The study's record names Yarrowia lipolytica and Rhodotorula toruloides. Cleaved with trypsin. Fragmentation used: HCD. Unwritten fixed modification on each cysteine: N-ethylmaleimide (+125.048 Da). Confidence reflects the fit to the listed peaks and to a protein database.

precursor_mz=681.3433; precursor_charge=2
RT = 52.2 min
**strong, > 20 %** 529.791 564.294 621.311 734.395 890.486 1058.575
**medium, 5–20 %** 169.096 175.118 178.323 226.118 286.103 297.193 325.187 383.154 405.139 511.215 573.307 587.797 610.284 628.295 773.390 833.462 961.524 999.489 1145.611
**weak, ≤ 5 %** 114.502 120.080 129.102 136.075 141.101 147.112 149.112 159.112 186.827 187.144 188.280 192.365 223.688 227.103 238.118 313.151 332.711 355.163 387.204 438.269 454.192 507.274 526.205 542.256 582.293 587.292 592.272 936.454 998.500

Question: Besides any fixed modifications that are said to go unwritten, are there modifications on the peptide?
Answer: No reportable modification.

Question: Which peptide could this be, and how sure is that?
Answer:
* ESSPAGVIGGGAFGR	0.99

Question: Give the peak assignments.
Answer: 734.395 y8; 621.311 y7; 529.791 y12^2; 890.486 y10; 1058.575 y12; 564.294 y6; 961.524 y11; 573.307 y13^2; 511.215 b6-18; 833.462 y9; 325.187 int(PAGV); 610.284 b7-18; 628.295 b7; 383.154 b4-18; 175.118 y1; 226.118 int(PAG); 1145.611 y13; 286.103 b3-18; 169.096 int(PA); 454.192 b5-18; 438.269 int(PAGVI); 313.151 int(SPAG); 141.101 int(PA-28); 120.080 Imm-F